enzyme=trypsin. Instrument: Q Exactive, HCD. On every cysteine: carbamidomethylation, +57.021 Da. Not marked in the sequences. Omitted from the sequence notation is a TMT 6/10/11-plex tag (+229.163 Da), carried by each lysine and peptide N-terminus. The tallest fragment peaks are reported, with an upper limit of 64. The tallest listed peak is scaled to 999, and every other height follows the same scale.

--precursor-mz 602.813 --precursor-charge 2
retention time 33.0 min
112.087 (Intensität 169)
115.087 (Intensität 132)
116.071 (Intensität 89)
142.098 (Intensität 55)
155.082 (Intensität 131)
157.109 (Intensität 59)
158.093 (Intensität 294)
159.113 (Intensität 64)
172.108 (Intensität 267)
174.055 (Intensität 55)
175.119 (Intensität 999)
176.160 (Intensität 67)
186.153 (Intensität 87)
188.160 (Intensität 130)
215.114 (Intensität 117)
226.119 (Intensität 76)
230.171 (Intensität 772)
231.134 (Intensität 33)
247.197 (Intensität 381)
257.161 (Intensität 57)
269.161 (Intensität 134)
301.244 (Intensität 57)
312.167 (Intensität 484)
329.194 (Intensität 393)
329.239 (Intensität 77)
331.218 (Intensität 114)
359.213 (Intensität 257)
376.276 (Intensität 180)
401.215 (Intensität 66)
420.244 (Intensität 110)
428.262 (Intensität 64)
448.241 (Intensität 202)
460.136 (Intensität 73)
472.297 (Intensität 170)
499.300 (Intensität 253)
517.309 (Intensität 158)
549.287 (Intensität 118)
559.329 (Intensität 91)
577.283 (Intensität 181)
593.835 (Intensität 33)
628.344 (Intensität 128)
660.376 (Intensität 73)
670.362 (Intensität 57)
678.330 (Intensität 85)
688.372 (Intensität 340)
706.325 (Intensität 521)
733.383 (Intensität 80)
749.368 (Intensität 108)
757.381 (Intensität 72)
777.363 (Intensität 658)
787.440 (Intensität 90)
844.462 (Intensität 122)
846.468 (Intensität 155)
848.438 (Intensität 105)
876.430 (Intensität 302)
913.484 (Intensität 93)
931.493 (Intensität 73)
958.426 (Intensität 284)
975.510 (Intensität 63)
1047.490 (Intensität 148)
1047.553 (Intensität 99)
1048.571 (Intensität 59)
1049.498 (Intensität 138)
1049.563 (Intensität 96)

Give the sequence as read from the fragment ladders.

Precursor neutral mass is 1203.611 Da (m/z 602.813, charge state 2+).

Beginning at water plus a proton (19.018), read the y ions from the C-terminus:
y1 175.119: +156.101 = R
y3 329.194: +154.075 = perhaps G + P (order unknown)
y4 428.262: +99.068 = V
y5 499.300: +71.038 = A
y6 628.344: +129.044 = E
y7 757.381: +129.037 = E
Last y -> MH+ (whole peptide): 447.24 = perhaps A + M(+15.99), or M + S, after taking off the terminal +229.16 (order unknown)

b-ion ladder, read starting at the N-terminus, from a single proton (1.007):
b ion 448.241: +447.234 = perhaps A + M(+15.99), or M + S, after taking off the terminal +229.16 (order unknown)
b ion 577.283: +129.042 = E
b ion 706.325: +129.042 = E
b ion 777.363: +71.038 = A
b ion 876.430: +99.067 = V
From the last b ion to the whole peptide (MH+ - H2O): 310.18 = unidentified residues

These singly charged ions give only part of the sequence: [gap 447.234]EEAV[gap 154.075]R.

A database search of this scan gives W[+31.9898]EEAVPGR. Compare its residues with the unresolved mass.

447.234 = [+229.1629]-W[+31.9898] (calculated 447.232)
154.075 = PG (calculated 154.074)
The whole peptide comes to 1203.609 Da, against 1203.611 measured.

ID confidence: fairly high
Peak assignments:
ion	m/z
immonium R-NH3	112.09
int. PG	155.08
y1-H2O	157.11
y1-NH3	158.09
y1	175.12
y2-NH3	215.11
intact tag	230.17
y3-NH3	312.17
y3	329.19
a1	420.24
y4	428.26
b1	448.24
y5	499.30
a2	549.29
b2	577.28
y6	628.34
a3	678.33
b3	706.33
a4	749.37
y7	757.38
b4	777.36
a5	848.44
b5	876.43